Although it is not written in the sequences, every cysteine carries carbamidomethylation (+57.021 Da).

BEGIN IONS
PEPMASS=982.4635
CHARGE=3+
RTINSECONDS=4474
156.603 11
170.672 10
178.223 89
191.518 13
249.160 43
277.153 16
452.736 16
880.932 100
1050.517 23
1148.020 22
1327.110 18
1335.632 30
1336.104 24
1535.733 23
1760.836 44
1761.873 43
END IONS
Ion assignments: 1050.517 (y9); 1535.733 (y13); 1760.836 (y15); 880.932 (y15++); 1148.020 (y19++); 277.153 (b2); 249.160 (a2)
Sequence: YISWTEQNYPQGGK(+114.04)ESNMSTLLER
ID confidence: 60%
Next best: something unlisted [40%]
Observed mass: 2944.369 Da

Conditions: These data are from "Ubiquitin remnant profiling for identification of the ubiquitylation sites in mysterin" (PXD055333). Taxon: Homo sapiens. The proteins had been digested by trypsin. Note that the data were acquired on Orbitrap Fusion Lumos with HCD fragmentation.